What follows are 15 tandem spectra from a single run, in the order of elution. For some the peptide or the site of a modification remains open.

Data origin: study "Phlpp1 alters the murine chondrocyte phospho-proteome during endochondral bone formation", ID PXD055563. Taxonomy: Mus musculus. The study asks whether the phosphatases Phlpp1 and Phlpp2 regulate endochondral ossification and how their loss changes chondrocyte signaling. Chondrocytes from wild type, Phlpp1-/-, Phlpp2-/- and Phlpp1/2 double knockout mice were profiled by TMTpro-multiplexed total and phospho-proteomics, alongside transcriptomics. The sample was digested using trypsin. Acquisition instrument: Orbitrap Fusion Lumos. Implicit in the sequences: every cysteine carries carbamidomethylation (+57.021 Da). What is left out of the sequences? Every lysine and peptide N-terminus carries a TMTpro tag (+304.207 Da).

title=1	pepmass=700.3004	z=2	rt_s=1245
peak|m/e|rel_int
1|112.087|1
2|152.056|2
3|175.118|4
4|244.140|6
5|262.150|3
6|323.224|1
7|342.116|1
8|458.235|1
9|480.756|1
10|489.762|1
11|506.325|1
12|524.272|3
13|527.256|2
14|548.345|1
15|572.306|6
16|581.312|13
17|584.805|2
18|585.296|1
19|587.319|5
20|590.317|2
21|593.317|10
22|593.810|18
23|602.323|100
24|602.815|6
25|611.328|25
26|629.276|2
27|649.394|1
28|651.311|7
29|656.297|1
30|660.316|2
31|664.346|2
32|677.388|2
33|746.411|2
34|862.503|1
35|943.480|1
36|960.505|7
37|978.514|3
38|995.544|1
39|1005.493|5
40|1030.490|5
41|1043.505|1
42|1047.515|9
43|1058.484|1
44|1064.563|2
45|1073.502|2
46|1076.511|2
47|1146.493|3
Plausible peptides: {"SRES(ph)VDS(ph)R": "good, 90%"}
Mass error: -0.3 ppm
Matched intensity: 15%
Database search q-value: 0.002
Order not fixed by the main ion series: S1-R2, S4-D6
Fragment matches: 112.087 immonium R-17; 175.118 y1; 244.140 y2-98; 342.116 y2; 458.235 y4-98; 480.756 b6-98^2; 548.345 b2; 649.394 a3; 651.311 p-98^2; 677.388 b3; 746.411 b4-98; 960.505 b6-98; 1030.490 a6; 1058.484 b6

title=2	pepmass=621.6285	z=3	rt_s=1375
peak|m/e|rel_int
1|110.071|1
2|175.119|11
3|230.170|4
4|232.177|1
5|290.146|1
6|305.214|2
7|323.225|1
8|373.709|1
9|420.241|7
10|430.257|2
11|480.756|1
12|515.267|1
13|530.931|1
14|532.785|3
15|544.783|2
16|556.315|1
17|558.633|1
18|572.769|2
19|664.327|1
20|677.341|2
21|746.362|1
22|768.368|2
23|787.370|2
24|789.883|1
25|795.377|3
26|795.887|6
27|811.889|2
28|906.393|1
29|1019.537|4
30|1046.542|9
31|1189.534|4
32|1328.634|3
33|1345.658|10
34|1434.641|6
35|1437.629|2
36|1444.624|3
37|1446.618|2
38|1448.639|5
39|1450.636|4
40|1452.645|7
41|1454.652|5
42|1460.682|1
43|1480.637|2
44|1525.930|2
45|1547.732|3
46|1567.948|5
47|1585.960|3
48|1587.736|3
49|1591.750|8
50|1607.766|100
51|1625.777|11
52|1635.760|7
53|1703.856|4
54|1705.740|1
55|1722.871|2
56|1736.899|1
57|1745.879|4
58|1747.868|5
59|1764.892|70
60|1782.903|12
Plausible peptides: {"DQES(ph)CHKDR": "good, 90%"}
Mass error: -0.1 ppm
Matched intensity: 14%
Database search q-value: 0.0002
Order not fixed by the main ion series: Q2-E3, H6-K7
Fragment matches: 110.071 immonium H; 175.119 y1; 290.146 y2; 305.214 tag ion; 420.241 b1; 430.257 y4^2; 544.783 y6-98^2; 677.341 b3; 746.362 b4-98; 787.370 b7^2; 795.887 b8-98^2; 906.393 b5-98; 1019.537 y5; 1345.658 y8-98

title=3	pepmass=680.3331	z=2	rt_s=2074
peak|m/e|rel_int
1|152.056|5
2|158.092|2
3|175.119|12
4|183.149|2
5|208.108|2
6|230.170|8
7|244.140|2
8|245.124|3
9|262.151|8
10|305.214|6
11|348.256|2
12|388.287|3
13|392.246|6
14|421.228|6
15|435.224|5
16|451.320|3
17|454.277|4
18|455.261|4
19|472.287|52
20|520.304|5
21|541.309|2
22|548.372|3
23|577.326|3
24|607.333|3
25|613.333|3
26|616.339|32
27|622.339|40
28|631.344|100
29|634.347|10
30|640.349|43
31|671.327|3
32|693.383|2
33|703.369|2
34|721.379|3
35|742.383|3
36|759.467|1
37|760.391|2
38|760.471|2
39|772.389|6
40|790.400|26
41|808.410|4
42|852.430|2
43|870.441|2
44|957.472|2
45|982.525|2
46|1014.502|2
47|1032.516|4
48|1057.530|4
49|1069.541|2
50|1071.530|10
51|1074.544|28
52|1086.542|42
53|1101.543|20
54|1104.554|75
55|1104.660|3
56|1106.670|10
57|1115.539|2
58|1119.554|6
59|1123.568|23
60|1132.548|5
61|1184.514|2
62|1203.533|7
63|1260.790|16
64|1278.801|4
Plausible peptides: {"SQGGSS(ph)PLSR": "firm, 99%"}
Mass error: +0.0 ppm
Matched intensity: 41%
Order not fixed by the main ion series: P7-L8
Fragment matches: 158.092 y1-17; 175.119 y1; 244.140 y2-18; 245.124 y2-17; 262.151 y2; 305.214 tag ion; 392.246 b1; 454.277 y4-18; 455.261 y4-17; 472.287 y4; 520.304 b2; 541.309 y5-98; 577.326 b3; 616.339 b4-18; 631.344 p-98^2; 634.347 b4; 671.327 p-18^2; 693.383 a5; 703.369 b5-18; 721.379 b5; 742.383 y8-98; 790.400 b6-98; 870.441 y9-98

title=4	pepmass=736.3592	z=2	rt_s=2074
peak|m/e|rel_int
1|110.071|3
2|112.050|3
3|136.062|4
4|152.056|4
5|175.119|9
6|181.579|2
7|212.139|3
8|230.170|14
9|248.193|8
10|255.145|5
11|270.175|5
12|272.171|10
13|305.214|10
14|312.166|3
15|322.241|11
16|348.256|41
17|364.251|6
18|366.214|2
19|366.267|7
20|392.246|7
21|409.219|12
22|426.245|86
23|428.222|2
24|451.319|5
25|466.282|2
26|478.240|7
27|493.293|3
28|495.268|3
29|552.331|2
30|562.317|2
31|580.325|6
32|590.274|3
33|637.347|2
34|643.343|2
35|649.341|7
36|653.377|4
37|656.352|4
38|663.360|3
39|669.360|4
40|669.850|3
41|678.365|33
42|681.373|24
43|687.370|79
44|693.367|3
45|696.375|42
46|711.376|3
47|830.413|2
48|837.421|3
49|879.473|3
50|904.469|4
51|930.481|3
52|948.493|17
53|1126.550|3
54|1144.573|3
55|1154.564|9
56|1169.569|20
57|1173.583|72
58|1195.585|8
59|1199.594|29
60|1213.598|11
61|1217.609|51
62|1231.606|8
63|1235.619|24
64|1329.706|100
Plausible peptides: {"STSTPTS(ph)PGPR": "firm, 99%"}
Mass error: -0.1 ppm
Matched intensity: 34%
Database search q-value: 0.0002
Order not fixed by the main ion series: P5-T6, P8-G9
Fragment matches: 175.119 y1; 255.145 y2-17; 272.171 y2; 305.214 tag ion; 312.166 y3-17; 364.251 a1; 392.246 b1; 409.219 y4-17; 426.245 y4; 493.293 b2; 495.268 y5-98; 552.331 a3; 562.317 b3-18; 580.325 b3; 653.377 a4; 663.360 b4-18; 681.373 b4; 687.370 p-98^2; 693.367 y7-98; 879.473 b6; 948.493 b7-98

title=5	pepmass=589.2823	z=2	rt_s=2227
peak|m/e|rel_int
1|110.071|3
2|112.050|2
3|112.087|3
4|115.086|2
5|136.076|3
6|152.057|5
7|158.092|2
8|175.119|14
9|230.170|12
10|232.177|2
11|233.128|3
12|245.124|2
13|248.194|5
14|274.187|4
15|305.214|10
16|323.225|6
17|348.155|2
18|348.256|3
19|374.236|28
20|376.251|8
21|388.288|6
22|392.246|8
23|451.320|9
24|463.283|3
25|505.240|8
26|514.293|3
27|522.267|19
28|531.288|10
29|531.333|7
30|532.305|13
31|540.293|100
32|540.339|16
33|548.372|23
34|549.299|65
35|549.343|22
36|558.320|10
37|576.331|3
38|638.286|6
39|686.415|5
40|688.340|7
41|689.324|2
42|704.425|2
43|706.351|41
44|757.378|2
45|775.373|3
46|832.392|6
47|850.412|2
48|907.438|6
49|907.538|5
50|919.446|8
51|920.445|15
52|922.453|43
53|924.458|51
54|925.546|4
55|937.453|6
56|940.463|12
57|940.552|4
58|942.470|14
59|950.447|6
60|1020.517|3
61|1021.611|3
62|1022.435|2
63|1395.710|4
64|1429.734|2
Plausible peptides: {"S(ph)PSPYSR": "firm, 98%"}
Mass error: -0.0 ppm
Matched intensity: 32%
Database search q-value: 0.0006
Order not fixed by the main ion series: P2-S3, P4-S6
Fragment matches: 112.087 immonium R-17; 136.076 immonium Y; 158.092 y1-17; 175.119 y1; 245.124 y2-17; 305.214 tag ion; 348.155 internal SPY; 505.240 y4-17; 522.267 y4; 540.293 p-98^2; 558.320 b3-98; 638.286 b3-18; 688.340 y6-18; 689.324 y6-17; 706.351 y6

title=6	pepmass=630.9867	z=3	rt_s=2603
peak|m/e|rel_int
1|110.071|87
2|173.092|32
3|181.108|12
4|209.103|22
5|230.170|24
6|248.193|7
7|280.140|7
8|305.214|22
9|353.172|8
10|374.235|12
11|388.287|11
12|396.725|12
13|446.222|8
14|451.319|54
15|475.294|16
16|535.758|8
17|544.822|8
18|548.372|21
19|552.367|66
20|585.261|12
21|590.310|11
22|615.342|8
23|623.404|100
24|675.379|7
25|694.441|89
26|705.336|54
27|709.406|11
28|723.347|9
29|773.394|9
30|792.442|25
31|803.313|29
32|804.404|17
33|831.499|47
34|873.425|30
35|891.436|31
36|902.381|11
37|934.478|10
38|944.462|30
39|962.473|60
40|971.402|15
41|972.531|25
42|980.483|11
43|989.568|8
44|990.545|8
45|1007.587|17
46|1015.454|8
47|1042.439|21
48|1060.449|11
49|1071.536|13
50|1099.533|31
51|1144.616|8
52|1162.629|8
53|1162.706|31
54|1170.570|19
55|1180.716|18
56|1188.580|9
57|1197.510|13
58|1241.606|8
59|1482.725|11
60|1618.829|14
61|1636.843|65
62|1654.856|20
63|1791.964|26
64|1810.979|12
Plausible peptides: {"S(ph)SEDVSAHAATK": "good, 95%"}
Mass error: +0.1 ppm
Matched intensity: 60%
Order not fixed by the main ion series: S1-D4, S6-A7
Fragment matches: 110.071 immonium H; 173.092 internal AT; 181.108 internal AH-28; 209.103 internal AH; 280.140 internal AHA; 305.214 tag ion; 451.319 y1; 544.822 y8^2; 552.367 y2; 590.310 b3-98; 623.404 y3; 694.441 y4; 705.336 b4-98; 803.313 b4; 804.404 b5-98; 831.499 y5; 891.436 b6-98; 902.381 b5; 962.473 b7-98; 971.402 b6-18; 989.568 y7; 1042.439 b7-18; 1060.449 b7; 1099.533 b8-98; 1170.570 b9-98; 1197.510 b8; 1241.606 b10-98

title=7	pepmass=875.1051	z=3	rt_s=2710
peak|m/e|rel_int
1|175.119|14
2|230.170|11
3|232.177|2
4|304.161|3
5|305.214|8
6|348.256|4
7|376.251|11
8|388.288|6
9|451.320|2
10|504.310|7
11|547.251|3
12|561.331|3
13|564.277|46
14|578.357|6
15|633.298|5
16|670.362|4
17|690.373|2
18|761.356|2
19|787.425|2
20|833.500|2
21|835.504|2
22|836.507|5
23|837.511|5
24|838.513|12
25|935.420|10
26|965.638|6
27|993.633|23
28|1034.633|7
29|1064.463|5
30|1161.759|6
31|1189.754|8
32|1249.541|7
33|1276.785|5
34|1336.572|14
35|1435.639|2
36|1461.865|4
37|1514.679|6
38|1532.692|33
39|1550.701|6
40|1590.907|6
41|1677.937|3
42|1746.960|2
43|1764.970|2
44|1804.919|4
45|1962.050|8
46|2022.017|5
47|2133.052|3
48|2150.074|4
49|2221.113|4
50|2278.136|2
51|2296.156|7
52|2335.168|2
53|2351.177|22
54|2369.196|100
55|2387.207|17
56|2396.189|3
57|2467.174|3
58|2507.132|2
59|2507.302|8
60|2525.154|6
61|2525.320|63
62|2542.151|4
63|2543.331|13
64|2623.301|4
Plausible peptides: {"AQGKPVSGQESSQS(ph)PYER": "firm, 99%"}
Mass error: -0.1 ppm
Matched intensity: 44%
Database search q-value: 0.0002
Order not fixed by the main ion series: P5-V6, G8-Q9, Q13-S14, P15-Y16
Fragment matches: 175.119 y1; 304.161 y2; 305.214 tag ion; 348.256 a1; 376.251 b1; 504.310 b2; 547.251 y4-17; 561.331 b3; 564.277 y4; 633.298 y5-98; 761.356 y6-98; 935.420 y8-98; 965.638 a4; 993.633 b4; 1064.463 y9-98; 1161.759 a6; 1189.754 b6; 1249.541 y11-98; 1276.785 b7; 1336.572 y12-98; 1435.639 y13-98; 1461.865 b9; 1532.692 y14-98; 1590.907 b10; 1677.937 b11; 1746.960 b12-18; 1764.970 b12; 1962.050 b14-98; 2022.017 y16-98; 2150.074 y17-98; 2623.301 p

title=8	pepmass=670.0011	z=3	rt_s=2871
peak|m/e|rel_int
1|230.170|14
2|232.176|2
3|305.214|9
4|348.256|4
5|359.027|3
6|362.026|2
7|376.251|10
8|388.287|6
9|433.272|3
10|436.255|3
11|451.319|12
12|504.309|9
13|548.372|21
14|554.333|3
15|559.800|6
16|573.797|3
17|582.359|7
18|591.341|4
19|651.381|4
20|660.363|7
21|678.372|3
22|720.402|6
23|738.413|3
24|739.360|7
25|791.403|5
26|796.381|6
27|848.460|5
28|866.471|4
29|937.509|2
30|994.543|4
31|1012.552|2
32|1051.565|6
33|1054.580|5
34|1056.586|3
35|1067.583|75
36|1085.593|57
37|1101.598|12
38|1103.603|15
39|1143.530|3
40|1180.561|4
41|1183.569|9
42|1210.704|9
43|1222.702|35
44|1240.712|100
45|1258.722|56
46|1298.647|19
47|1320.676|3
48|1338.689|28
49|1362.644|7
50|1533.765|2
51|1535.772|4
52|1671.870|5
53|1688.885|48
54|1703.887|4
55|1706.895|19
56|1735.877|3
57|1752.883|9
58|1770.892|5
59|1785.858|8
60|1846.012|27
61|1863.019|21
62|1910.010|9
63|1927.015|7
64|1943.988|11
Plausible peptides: {"MSSEGPPRM(ox)S(ph)PK": "good, 90%"}
Mass error: -0.1 ppm
Matched intensity: 9%
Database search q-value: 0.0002
Order not fixed by the main ion series: S2-E4, P6-R8, M9-S10
Fragment matches: 305.214 tag ion; 436.255 b1; 451.319 y1; 548.372 y2; 573.797 b8^2; 739.360 b4; 796.381 b5; 1051.565 y6-64; 1362.644 b10-98

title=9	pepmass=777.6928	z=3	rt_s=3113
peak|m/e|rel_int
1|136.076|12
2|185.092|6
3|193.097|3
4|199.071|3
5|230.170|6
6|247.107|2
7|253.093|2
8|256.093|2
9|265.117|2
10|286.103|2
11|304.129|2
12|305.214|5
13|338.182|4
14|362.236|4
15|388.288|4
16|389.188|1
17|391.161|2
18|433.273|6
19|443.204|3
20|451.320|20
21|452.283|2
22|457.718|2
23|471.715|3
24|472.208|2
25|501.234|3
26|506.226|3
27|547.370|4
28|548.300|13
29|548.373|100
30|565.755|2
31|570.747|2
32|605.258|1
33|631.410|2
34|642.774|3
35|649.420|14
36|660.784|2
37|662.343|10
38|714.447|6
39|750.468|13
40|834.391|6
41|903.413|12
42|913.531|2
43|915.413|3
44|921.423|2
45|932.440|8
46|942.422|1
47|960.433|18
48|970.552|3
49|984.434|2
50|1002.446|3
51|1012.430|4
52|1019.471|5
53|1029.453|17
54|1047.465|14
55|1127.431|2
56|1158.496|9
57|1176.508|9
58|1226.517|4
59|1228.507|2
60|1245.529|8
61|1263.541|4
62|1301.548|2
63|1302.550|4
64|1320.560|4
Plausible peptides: {"GADNDGSGS(ph)ESGYTTPK": "tentative, 60%", "GADNDGS(ph)GSESGYTTPK": "speculative, 30%", "GADNDGSGSES(ph)GYTTPK": "speculative, 5%"}
These differ only in where the modification sits.
Fragment matches, assuming the first: 136.076 immonium Y; 247.107 internal YT-18; 265.117 internal YT; 305.214 tag ion; 362.236 b1; 433.273 b2; 451.320 y1; 548.300 b3; 548.373 y2; 631.410 y3-18; 649.420 y3; 662.343 b4; 750.468 y4; 834.391 b6; 903.413 b7-18; 913.531 y5; 921.423 b7; 960.433 b8-18; 970.552 y6; 1047.465 b9-98; 1127.431 b9-18; 1176.508 b10-98; 1263.541 b11-98; 1320.560 b12-98

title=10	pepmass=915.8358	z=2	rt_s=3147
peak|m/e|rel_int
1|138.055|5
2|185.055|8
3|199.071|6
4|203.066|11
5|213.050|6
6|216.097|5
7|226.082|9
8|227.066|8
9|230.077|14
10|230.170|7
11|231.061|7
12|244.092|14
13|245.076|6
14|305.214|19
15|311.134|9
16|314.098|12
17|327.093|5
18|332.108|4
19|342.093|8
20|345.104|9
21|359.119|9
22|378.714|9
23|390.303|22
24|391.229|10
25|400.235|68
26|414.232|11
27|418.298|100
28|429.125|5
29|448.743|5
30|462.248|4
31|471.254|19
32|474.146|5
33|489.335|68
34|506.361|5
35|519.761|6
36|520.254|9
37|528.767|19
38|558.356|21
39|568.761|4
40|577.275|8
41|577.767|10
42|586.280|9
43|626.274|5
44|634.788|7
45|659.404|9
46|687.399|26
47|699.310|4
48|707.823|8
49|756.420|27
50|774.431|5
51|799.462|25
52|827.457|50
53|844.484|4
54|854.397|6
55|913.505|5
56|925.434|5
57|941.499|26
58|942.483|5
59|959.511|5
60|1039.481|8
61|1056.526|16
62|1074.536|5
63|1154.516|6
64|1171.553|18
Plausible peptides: {"LAS(ph)ESANDDNEDS(ph)": "fair, 70%", "LAS(ph)ES(ph)ANDDNEDS": "speculative, 30%"}
These differ only in where the modification sits.
Fragment matches, assuming the first: 203.066 y2-98; 305.214 tag ion; 332.108 y3-98; 345.104 internal NDD; 359.119 internal DNE; 390.303 a1; 418.298 b1; 474.146 internal DDNE; 489.335 b2; 558.356 b3-98; 687.399 b4-98; 774.431 b5-98; 854.397 b5-18; 925.434 b6-18; 959.511 b7-98; 1039.481 b7-18; 1074.536 b8-98; 1154.516 b8-18

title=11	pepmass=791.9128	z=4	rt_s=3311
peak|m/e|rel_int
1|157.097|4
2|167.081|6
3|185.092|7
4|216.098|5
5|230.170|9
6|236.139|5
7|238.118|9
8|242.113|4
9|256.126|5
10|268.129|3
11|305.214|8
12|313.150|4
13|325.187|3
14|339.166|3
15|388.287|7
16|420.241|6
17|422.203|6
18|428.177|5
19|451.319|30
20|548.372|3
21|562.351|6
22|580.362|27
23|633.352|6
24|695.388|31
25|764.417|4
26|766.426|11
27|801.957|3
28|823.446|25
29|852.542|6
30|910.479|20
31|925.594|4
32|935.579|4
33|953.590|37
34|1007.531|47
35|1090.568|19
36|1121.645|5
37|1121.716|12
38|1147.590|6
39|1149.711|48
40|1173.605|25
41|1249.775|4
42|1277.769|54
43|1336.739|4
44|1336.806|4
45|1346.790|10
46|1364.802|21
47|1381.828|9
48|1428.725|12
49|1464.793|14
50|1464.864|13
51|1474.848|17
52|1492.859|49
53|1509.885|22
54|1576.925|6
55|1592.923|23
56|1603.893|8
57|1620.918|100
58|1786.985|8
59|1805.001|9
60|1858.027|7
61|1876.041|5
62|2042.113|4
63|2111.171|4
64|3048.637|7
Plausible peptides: {"DKTPVQSQQPSATT(ph)PSGADEK": "good, 95%"}
Mass error: +0.0 ppm
Matched intensity: 82%
Order not fixed by the main ion series: P4-V5, P10-S11, T13-T14
Fragment matches: 157.097 internal PS-28; 167.081 internal PS-18; 185.092 internal PS; 216.098 internal QS; 238.118 internal PSA-18; 242.113 internal PSG; 256.126 internal PSA; 305.214 tag ion; 313.150 internal QPS; 325.187 internal PVQ; 420.241 b1; 428.177 internal PSGAD; 451.319 y1; 562.351 y2-18; 580.362 y2; 695.388 y3; 766.426 y4; 801.957 b9-18^2; 823.446 y5; 852.542 b2; 910.479 y6; 925.594 a3; 935.579 b3-18; 953.590 b3; 1007.531 y7; 1090.568 y8-98; 1121.716 a5; 1149.711 b5; 1249.775 a6; 1277.769 b6; 1336.806 a7; 1346.790 b7-18; 1364.802 b7; 1464.864 a8; 1474.848 b8-18; 1492.859 b8; 1592.923 a9; 1603.893 b9-17; 1620.918 b9; 1786.985 b11-18; 1805.001 b11; 1858.027 b12-18; 1876.041 b12

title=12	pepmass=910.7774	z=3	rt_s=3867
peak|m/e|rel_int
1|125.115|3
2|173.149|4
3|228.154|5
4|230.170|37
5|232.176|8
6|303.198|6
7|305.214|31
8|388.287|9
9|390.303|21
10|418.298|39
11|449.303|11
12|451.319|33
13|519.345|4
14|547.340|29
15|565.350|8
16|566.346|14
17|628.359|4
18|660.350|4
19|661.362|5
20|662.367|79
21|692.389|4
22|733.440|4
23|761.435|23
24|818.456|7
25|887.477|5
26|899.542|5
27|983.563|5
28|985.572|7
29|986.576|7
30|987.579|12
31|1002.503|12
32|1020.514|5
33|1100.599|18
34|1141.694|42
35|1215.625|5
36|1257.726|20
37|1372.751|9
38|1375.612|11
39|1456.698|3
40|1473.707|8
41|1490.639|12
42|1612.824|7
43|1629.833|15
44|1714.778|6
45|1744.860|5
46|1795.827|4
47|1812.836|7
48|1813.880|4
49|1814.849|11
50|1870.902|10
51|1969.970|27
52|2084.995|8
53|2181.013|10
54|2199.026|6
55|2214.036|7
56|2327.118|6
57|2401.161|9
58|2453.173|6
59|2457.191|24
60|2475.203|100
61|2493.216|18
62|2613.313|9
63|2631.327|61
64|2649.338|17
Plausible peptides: {"IEDVGS(ph)DEEDDSGKDK": "firm, 99%"}
Mass error: +0.1 ppm
Matched intensity: 38%
Order not fixed by the main ion series: S6-E9, D11-K14
Fragment matches: 305.214 tag ion; 390.303 a1; 418.298 b1; 451.319 y1; 519.345 a2; 547.340 b2; 566.346 y2; 662.367 b3; 692.389 internal DSGK; 733.440 a4; 761.435 b4; 818.456 b5; 887.477 b6-98; 1002.503 b7-98; 1257.726 y6; 1372.751 y7; 1375.612 b10-98; 1490.639 b11-98; 1612.824 y9-18

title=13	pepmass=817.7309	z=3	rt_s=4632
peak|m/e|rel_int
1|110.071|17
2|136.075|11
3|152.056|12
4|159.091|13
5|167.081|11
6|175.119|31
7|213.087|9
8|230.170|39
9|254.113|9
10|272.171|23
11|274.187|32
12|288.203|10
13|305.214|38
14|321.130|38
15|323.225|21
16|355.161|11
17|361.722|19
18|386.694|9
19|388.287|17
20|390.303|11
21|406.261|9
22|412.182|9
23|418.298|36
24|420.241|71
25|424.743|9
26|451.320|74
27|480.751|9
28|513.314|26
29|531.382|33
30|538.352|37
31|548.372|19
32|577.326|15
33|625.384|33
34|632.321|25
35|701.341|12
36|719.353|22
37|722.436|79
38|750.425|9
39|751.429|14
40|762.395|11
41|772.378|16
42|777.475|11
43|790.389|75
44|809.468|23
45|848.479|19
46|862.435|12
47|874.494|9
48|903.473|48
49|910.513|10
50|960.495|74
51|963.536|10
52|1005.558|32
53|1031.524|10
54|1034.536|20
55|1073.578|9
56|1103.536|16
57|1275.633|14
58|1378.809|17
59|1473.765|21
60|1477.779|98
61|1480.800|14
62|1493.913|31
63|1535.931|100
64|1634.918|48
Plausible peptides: {"DPDSALGIS(ph)DGETSPSSK": "fair, 80%", "DPDSALGISDGET(ph)SPSSK": "speculative, 15%"}
These differ only in where the modification sits.
Fragment matches, assuming the first: 305.214 tag ion; 361.722 y4^2; 420.241 b1; 451.320 y1; 538.352 y2; 625.384 y3; 632.321 b3; 701.341 b4-18; 719.353 b4; 722.436 y4; 762.395 a5; 772.378 b5-18; 790.389 b5; 809.468 y5; 903.473 b6; 910.513 y6; 960.495 b7; 1073.578 b8

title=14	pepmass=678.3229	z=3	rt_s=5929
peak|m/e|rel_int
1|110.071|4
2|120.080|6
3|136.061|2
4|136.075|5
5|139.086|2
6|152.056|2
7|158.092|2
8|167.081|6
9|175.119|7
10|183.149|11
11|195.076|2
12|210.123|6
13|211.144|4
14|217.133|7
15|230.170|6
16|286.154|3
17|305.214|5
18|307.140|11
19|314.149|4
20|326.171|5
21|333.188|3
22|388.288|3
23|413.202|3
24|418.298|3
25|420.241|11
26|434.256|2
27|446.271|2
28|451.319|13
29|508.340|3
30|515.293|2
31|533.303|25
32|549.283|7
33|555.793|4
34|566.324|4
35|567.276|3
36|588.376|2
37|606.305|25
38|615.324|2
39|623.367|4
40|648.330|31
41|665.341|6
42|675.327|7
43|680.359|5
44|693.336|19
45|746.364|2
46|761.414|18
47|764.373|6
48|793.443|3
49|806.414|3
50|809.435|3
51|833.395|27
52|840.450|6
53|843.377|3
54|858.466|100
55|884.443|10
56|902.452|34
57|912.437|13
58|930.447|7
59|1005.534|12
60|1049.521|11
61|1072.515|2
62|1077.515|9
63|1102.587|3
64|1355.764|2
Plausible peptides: {"DEGSAS(ph)PFPLDSLASR": "firm, 99%"}
Mass error: -0.3 ppm
Matched intensity: 66%
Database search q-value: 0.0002
Order not fixed by the main ion series: A14-S15
Fragment matches: 120.080 immonium F; 158.092 y1-17; 175.119 y1; 183.149 internal PL-28; 211.144 internal PL; 305.214 tag ion; 326.171 internal PLD; 333.188 y3; 413.202 internal PLDS; 420.241 b1; 446.271 y4; 515.293 y5-18; 533.303 y5; 549.283 b2; 606.305 b3; 648.330 y6; 665.341 y13-98^2; 675.327 b4-18; 693.336 b4; 746.364 b5-18; 761.414 y7; 764.373 b5; 833.395 b6-98; 840.450 y8-18; 858.466 y8; 930.447 b7-98; 1005.534 y9; 1077.515 b8-98; 1102.587 y10

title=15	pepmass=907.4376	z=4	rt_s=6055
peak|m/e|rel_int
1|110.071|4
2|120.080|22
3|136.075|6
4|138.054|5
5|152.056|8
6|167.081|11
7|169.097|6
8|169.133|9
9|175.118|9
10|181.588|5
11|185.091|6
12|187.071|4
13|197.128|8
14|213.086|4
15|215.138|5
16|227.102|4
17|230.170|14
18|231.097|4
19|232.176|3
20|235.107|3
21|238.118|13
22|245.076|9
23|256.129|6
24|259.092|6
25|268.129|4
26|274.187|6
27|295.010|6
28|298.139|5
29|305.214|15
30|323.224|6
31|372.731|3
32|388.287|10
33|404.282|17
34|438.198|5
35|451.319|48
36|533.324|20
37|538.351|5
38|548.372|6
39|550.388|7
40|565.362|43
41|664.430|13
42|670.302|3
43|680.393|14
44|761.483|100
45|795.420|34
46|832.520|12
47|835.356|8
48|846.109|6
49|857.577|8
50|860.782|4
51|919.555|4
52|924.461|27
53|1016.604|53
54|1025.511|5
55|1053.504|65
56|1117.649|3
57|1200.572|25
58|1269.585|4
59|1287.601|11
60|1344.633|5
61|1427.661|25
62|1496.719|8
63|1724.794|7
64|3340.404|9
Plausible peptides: {"VEFDEEFSGT(ph)PAEGTGEETLTPSAPVNK": "good, 95%"}
Mass error: +0.1 ppm
Matched intensity: 81%
Order not fixed by the main ion series: T10-L20
Fragment matches: 120.080 immonium F; 167.081 internal PS-18; 169.097 internal PA; 169.133 internal PV-28; 185.091 internal PS; 187.071 internal EG; 197.128 internal PV; 213.086 internal ET-18; 215.138 internal TL; 231.097 internal ET; 235.107 internal FS; 238.118 internal PSA-18; 245.076 internal DE; 256.129 internal PSA; 259.092 internal EE; 298.139 internal PAE; 305.214 tag ion; 372.731 y4-17^2; 404.282 b1; 451.319 y1; 533.324 b2; 565.362 y2; 664.430 y3; 680.393 b3; 761.483 y4; 795.420 b4; 832.520 y5; 919.555 y6; 924.461 b5; 1016.604 y7; 1025.511 a6; 1053.504 b6; 1117.649 y8; 1200.572 b7; 1269.585 b8-18; 1287.601 b8; 1344.633 b9; 1427.661 b10-98; 1724.794 b13-98